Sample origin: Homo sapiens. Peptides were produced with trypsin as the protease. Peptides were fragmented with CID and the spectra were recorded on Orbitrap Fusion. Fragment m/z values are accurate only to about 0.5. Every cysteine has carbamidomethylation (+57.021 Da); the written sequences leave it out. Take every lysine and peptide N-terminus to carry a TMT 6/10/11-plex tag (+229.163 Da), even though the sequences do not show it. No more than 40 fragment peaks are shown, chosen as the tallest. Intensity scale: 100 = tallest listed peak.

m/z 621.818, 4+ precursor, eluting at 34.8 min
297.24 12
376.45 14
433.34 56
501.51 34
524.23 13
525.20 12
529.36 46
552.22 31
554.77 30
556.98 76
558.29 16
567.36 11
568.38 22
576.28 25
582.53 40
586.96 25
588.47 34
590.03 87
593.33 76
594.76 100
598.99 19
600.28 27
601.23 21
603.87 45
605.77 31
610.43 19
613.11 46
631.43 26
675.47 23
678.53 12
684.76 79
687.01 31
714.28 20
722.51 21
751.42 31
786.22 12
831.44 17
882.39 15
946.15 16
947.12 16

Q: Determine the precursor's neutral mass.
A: 2483.243 Da, obtained as 4 × (m/z − 1.00728).

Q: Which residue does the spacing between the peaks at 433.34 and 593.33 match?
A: With a residue mass of 160.03, cysteine (C) with carbamidomethylation matches the gap of 159.99.

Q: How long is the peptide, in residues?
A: Peptide length = 15 residues.

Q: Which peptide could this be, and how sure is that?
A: THTGEKPYECTECGK
Conf.: high

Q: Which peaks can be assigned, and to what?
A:
376.45 y1
433.34 y2
593.33 y3
297.24 y3²⁺
722.51 y4
605.77 b7²⁺
751.42 b9²⁺
501.51 b9³⁺
831.44 b10²⁺
554.77 b10³⁺
882.39 b11²⁺
588.47 b11³⁺
684.76 b13³⁺
576.28 y3-NH3
556.98 y7²⁺ or b6²⁺
687.01 y9²⁺ or b8²⁺

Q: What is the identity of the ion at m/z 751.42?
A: At m/z 751.42 the ion is b9²⁺, which denotes the first 9 residues (THTGEKPYE), charge 2+.

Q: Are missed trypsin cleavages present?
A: There are none.

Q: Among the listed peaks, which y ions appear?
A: y1, y2, y3 and y4.

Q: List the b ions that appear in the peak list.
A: b7, b9, b10, b11 and b13.